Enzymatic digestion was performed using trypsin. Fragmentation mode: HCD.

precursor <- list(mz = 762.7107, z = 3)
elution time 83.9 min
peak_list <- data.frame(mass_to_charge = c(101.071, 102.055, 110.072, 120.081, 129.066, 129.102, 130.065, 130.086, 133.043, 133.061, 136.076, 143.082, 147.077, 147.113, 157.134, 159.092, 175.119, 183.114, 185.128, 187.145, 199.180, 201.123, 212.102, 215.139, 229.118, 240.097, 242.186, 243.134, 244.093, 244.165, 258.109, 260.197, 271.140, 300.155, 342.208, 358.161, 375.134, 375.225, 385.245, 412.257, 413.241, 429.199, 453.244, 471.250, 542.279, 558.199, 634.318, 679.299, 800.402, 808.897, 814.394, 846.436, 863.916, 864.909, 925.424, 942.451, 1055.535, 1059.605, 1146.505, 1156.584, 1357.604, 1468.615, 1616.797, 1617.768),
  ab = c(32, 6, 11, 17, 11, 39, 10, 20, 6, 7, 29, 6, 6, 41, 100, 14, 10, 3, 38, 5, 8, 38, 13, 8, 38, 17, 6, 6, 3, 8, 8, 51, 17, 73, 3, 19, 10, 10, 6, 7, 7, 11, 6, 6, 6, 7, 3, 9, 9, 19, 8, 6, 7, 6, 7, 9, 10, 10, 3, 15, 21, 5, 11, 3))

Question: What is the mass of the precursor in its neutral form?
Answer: 2285.110 Da, obtained as 3 × (m/z − 1.00728).

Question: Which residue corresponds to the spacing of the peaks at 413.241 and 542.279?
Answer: Delta = 129.038; match: glutamate (E) (residue mass 129.043).

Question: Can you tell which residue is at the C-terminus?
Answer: Lysine, K.

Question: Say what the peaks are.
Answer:
- y1, 147.113
- y2, 260.197
- y3, 375.225
- y5, 634.318
- y9, 1059.605
- y14, 1616.797
- y14(2+), 808.897
- b2, 185.128
- b3, 300.155
- b4, 413.241
- b5, 542.279
- y1-H2O, 129.102
- y1-NH3, 130.086
- y2-H2O, 242.186
- y15-H2O(2+), 863.916
- a2, 157.134
- a4, 385.245
- internal ID-CO, 201.123
- internal PN, 212.102
- internal LE-CO, 215.139
- internal ID, 229.118
- internal EQ-H2O, 240.097
- internal LE, 243.134
- internal ADG, 244.093
- internal EQ, 258.109
- internal DLE, 358.161
- internal C(cam)VD, 375.134
- internal PNC(cam)AD, 558.199
- Imm-Q, 101.071
- Imm-E, 102.055
- Imm-C(cam), 133.043

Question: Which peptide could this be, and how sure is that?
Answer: AIDLEQPNC(cam)ADGRLVC(cam)VDIK (prob. 99%)

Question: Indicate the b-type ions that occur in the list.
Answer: b2, b3, b4 and b5.

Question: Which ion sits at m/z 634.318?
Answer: m/z 634.318 is due to y5, that is, the last 5 residues (CVDIK), charge 1+.

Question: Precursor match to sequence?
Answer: The calculated m/z is 762.7121, so the error is -1.8 ppm.